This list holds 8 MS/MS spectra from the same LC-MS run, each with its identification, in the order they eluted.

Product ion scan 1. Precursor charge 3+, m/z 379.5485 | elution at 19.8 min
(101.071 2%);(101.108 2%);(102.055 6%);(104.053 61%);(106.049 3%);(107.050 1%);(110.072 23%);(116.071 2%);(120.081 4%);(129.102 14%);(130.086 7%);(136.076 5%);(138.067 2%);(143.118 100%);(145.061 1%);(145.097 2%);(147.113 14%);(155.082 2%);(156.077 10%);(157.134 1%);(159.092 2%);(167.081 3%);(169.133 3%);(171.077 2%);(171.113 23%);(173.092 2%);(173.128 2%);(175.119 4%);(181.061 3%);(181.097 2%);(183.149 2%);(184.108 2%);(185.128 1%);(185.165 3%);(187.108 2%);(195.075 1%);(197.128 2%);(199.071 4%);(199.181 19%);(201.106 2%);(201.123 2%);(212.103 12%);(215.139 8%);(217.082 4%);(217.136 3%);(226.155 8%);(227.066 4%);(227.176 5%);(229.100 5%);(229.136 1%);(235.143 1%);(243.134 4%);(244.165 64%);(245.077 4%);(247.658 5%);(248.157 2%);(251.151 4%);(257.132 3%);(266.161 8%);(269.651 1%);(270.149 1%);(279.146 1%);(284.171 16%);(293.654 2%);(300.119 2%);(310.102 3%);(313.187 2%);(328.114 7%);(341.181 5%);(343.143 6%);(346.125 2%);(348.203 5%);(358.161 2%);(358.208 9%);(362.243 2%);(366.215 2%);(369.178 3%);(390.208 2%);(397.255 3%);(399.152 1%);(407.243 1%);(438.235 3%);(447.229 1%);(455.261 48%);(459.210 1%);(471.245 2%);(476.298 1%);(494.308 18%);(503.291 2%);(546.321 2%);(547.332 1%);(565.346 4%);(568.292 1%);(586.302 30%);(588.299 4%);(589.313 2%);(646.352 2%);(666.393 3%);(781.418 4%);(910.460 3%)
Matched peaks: 101.108 [immonium K], 102.055 [immonium E], 110.072 [immonium H], 129.102 [y1-H2O+], 130.086 [y1-NH3+], 147.113 [y1+], 199.181 [a2+], 227.176 [b2+], 247.658 [y4++], 266.161 [y2-H2O+], 284.171 [y2+], 397.255 [y3+], 471.245 [b4+], 476.298 [y4-H2O+], 494.308 [y4+], 565.346 [y5+], 666.393 [y6+], 781.418 [y7+], 910.460 [y8+]
Peptide matches:
1. LIEDTAPLHK - high, 99%

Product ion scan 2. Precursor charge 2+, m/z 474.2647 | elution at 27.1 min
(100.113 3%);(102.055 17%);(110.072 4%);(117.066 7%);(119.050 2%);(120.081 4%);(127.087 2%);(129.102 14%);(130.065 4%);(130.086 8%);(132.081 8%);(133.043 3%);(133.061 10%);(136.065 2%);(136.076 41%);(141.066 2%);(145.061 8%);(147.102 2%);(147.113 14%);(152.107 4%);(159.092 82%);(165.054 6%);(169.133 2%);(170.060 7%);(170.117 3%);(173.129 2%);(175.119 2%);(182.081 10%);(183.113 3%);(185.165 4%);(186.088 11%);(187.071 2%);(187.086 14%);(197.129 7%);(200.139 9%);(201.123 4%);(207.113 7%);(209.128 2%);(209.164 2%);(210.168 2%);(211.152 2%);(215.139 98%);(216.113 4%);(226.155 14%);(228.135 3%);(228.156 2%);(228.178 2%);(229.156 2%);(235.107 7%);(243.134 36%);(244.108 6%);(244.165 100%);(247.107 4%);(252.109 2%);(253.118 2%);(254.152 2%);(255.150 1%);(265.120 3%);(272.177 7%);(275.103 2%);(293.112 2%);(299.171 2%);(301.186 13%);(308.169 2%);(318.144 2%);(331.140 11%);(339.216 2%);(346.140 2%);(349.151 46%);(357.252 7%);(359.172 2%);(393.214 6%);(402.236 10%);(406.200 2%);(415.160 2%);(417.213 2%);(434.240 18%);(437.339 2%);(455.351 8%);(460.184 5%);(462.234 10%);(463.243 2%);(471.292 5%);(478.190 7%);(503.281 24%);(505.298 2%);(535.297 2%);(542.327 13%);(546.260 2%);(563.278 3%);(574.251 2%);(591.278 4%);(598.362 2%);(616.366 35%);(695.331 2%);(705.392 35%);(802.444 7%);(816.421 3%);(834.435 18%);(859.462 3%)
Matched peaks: 102.055 [immonium E], 129.102 [y1-H2O+], 130.086 [y1-NH3+], 136.076 [immonium Y], 147.113 [y1+], 186.088 [int. AN], 200.139 [int. NI-CO], 207.113 [int. YA-CO], 215.139 [a2+], 226.155 [y2-H2O+], 228.135 [int. NI], 235.107 [int. YA], 243.134 [b2+], 244.165 [y2+], 265.120 [int. EY-CO], 275.103 [int. EY-H2O], 293.112 [int. EY], 299.171 [int. ANI], 349.151 [int. YAN], 357.252 [y3+], 406.200 [b3+], 462.234 [int. YANI], 471.292 [y4+], 478.190 [int. EYAN], 542.327 [y5+], 563.278 [a5+], 574.251 [b5-NH3+], 591.278 [b5+], 705.392 [y6+], 816.421 [y7-H2O+], 834.435 [y7+]
Peptide matches:
1. LEYANIPK - high, 99%

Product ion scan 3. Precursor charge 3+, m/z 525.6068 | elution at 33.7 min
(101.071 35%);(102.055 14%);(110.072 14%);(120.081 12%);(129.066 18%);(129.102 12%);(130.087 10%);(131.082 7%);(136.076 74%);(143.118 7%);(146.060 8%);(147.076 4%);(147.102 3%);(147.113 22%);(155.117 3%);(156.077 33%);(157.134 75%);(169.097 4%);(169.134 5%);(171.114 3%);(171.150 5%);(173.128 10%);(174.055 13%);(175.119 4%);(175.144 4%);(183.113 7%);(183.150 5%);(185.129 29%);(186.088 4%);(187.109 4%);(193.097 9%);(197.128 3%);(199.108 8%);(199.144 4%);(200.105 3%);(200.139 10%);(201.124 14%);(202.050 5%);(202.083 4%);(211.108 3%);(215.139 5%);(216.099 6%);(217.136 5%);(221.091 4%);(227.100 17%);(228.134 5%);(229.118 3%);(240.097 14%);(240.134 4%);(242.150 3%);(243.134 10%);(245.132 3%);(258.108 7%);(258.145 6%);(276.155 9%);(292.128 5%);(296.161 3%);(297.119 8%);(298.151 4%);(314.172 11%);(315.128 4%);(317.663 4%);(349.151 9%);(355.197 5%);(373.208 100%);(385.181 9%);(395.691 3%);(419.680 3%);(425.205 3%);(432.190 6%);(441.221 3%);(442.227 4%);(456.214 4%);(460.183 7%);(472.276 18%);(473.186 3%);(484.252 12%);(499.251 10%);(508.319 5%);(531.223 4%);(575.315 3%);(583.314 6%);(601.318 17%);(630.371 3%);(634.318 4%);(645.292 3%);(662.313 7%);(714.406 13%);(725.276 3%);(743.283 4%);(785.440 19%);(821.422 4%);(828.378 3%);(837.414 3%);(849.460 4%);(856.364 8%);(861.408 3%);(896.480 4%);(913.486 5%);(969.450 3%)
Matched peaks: 101.071 [immonium Q], 102.055 [immonium E], 129.102 [y1-H2O+], 130.087 [y1-NH3+], 136.076 [immonium Y], 147.113 [y1+], 157.134 [a2+], 169.134 [int. VP-CO], 185.129 [b2+], 186.088 [int. QG], 187.109 [y3++], 193.097 [int. GY-CO], 197.128 [int. VP], 200.105 [int. QA], 201.124 [int. EV-CO], 211.108 [int. EV-H2O], 215.139 [int. IE-CO], 221.091 [int. GY], 229.118 [int. EV], 240.097 [int. EQ-H2O], 243.134 [int. IE], 258.108 [int. EQ], 258.145 [y2-H2O+], 276.155 [y2+], 292.128 [int. YQ], 296.161 [b3-H2O+], 297.119 [int. EQG-H2O], 314.172 [b3+], 315.128 [int. EQG], 349.151 [int. QGY], 355.197 [y3-H2O+], 373.208 [y3+], 425.205 [b4-NH3+], 442.227 [b4+], 472.276 [y4+], 499.251 [b5+], 583.314 [y5-H2O+], 601.318 [y5+], 634.318 [a6+], 645.292 [b6-NH3+], 662.313 [b6+], 714.406 [y6+], 785.440 [y7+], 861.408 [b8+], 896.480 [y8-NH3+]
Peptide matches:
1. AIEQGYQALEVPEK - high, 99%

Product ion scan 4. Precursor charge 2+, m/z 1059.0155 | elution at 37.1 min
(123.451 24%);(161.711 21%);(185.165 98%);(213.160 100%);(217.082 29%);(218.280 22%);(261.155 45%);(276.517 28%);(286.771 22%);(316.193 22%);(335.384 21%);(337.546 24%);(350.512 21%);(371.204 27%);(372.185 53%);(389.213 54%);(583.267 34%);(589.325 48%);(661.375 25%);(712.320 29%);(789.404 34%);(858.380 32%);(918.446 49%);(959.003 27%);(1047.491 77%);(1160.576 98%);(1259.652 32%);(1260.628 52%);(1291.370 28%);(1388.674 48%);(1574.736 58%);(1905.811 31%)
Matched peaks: 185.165 [a2+], 213.160 [b2+], 217.082 [int. TD], 261.155 [y2+], 371.204 [y3-H2O+], 372.185 [y3-NH3+], 389.213 [y3+], 583.267 [b6-NH3+], 589.325 [y5+], 712.320 [b7-NH3+], 789.404 [y7+], 858.380 [b8+], 918.446 [y8+], 1047.491 [y9+], 1160.576 [y10+], 1259.652 [y11+], 1388.674 [y12+], 1574.736 [y14+]
Peptide matches:
1. LVTDNGEEVIEEEATVQNK - high, 99%

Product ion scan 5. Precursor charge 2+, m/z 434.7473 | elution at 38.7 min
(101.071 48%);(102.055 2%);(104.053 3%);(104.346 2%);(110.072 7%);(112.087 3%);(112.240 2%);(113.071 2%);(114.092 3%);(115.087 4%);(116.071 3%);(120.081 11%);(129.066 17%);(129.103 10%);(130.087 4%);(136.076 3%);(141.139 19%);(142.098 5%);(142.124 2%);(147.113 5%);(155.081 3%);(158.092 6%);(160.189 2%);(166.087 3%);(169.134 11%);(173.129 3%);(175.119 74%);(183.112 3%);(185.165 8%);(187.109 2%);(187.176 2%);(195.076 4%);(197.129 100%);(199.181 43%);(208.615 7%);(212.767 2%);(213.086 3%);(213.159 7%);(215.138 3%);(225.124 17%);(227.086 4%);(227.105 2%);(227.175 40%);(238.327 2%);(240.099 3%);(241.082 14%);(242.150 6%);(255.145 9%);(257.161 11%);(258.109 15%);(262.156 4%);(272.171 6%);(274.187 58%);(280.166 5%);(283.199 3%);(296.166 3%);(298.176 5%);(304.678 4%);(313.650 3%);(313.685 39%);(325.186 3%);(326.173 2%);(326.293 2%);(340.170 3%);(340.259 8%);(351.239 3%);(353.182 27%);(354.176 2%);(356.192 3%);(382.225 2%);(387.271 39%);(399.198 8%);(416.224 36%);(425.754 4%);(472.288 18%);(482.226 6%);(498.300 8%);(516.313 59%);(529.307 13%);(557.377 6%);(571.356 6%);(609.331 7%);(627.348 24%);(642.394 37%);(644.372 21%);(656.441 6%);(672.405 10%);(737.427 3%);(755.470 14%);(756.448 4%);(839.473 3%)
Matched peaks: 101.071 [immonium Q], 102.055 [immonium E], 112.087 [immonium R-NH3], 158.092 [y1-NH3+], 175.119 [y1+], 185.165 [int. IV-CO], 197.129 [a2+], 213.159 [int. IV], 225.124 [b2+], 240.099 [int. QE-H2O], 242.150 [int. IQ], 257.161 [y2-NH3+], 258.109 [int. QE], 274.187 [y2+], 313.685 [y5-H2O++], 325.186 [a3+], 353.182 [b3+], 387.271 [y3+], 482.226 [b4+], 498.300 [y4-H2O+], 516.313 [y4+], 627.348 [y5-NH3+], 644.372 [y5+]
Peptide matches:
1. [Gln->pyro-Glu]-QIQEIVR - fairly high, 95%

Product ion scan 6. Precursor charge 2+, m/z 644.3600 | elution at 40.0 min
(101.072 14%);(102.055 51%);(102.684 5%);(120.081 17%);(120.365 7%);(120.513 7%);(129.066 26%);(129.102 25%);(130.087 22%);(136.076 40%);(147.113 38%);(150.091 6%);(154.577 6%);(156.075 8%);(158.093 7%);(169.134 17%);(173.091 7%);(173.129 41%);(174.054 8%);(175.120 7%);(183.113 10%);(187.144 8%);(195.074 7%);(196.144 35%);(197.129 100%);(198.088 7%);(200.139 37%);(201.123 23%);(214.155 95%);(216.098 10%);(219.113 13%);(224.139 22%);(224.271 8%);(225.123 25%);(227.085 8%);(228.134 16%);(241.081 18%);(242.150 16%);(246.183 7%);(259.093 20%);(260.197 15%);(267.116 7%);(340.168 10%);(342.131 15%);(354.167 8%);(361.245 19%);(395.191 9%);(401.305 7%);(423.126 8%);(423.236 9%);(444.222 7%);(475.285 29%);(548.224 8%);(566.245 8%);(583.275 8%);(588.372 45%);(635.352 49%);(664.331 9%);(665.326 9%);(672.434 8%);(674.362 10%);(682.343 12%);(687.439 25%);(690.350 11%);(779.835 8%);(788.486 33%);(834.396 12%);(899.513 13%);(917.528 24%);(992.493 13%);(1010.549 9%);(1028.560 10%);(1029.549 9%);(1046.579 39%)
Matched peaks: 101.072 [a1+], 102.055 [immonium E], 129.102 [y1-H2O+], 130.087 [y1-NH3+], 147.113 [y1+], 173.129 [int. TV-CO], 183.113 [int. TV-H2O], 198.088 [int. NT-H2O], 200.139 [int. LN-CO], 201.123 [int. TV], 214.155 [a2+], 216.098 [int. NT], 224.139 [b2-H2O+], 225.123 [b2-NH3+], 228.134 [int. LN], 241.081 [int. EE-H2O], 242.150 [b2+], 259.093 [int. EE], 260.197 [y2+], 354.167 [b3-NH3+], 361.245 [y3+], 475.285 [y4+], 583.275 [b5-H2O+], 588.372 [y5+], 635.352 [parent-H2O++], 682.343 [b6-H2O+], 687.439 [y6+], 788.486 [y7+], 899.513 [y8-H2O+], 917.528 [y8+], 1028.560 [y9-H2O+], 1029.549 [y9-NH3+], 1046.579 [y9+]
Peptide matches:
1. QIEETVLNTIK - high, 99%

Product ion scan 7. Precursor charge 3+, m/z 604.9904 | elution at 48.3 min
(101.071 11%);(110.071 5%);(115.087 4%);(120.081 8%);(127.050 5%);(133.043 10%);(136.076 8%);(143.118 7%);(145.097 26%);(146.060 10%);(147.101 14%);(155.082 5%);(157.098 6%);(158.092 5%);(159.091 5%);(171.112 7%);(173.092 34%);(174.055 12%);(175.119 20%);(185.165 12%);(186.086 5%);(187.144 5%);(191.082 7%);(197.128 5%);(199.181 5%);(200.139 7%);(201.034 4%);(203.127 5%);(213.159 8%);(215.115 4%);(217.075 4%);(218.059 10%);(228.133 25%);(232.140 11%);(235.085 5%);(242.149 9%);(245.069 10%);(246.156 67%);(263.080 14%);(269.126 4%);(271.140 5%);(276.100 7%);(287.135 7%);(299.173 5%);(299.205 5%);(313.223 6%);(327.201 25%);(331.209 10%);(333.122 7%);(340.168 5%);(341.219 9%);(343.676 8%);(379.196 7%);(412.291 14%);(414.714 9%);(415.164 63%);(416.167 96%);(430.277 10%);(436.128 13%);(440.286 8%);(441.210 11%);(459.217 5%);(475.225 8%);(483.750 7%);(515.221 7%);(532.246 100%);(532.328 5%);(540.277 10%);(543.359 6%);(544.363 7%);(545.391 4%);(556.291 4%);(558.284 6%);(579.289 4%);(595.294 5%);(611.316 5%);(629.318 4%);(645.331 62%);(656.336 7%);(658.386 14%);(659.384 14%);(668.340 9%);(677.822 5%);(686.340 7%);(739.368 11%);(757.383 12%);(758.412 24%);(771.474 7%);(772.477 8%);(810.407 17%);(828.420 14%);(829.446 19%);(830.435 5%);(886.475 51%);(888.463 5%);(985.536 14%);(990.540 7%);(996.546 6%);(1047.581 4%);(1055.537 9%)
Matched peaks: 143.118 [int. AV-CO], 145.097 [a2+], 155.082 [b2-H2O+], 157.098 [int. VG], 158.092 [y1-NH3+], 171.112 [int. AV], 173.092 [b2+], 175.119 [y1+], 186.086 [int. GGA], 228.133 [int. GAV], 242.149 [int. AVA], 246.156 [y2+], 271.140 [int. AGAA], 287.135 [int. ATGG], 341.219 [int. VGAL], 441.210 [b6-H2O+], 459.217 [b6+], 475.225 [y4+], 515.221 [y5-NH3+], 532.246 [y5+], 540.277 [b7-H2O+], 558.284 [b7+], 611.316 [b8-H2O+], 629.318 [b8+], 645.331 [y6+], 668.340 [b9-H2O+], 686.340 [b9+], 739.368 [b10-H2O+], 757.383 [b10+], 758.412 [y7+], 810.407 [b11-H2O+], 828.420 [b11+], 829.446 [y8+], 886.475 [y9+], 985.536 [y10+], 1055.537 [b14+]
Peptide matches:
1. TATGGAVAGAAVGALLGNDAR - high, 99%

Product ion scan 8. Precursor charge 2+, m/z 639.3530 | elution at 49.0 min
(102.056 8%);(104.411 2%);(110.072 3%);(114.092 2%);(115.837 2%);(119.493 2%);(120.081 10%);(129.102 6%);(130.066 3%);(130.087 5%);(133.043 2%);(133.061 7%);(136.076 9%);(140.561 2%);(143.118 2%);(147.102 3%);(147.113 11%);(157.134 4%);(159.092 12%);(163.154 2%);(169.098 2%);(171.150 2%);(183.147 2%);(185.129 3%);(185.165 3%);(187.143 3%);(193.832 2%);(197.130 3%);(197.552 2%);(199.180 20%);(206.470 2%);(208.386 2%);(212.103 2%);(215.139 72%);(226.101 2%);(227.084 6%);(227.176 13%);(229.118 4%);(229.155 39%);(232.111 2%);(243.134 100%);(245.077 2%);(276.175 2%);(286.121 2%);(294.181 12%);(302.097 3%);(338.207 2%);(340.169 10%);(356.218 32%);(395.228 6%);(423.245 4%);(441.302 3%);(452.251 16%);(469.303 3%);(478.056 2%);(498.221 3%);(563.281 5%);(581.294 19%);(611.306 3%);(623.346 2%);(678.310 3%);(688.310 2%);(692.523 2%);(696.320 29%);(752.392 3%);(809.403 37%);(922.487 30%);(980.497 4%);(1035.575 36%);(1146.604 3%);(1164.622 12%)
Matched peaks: 102.056 [immonium E], 120.081 [immonium F], 129.102 [y1-H2O+], 130.087 [y1-NH3+], 147.113 [y1+], 199.180 [int. LL-CO], 215.139 [a2+], 227.176 [int. LL], 229.118 [int. ID], 243.134 [b2+], 245.077 [int. DE], 294.181 [y2+], 302.097 [int. DEG], 338.207 [b3-H2O+], 356.218 [b3+], 395.228 [y3+], 452.251 [y4+], 469.303 [b4+], 563.281 [y5-H2O+], 581.294 [y5+], 678.310 [y6-H2O+], 696.320 [y6+], 809.403 [y7+], 922.487 [y8+], 1035.575 [y9+], 1146.604 [y10-H2O+], 1164.622 [y10+]
Peptide matches:
1. IELLIDEGTFK - high, 99%

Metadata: Enzyme used for proteolysis: trypsin. Peptides were fragmented with HCD and the spectra were recorded on Q Exactive HF.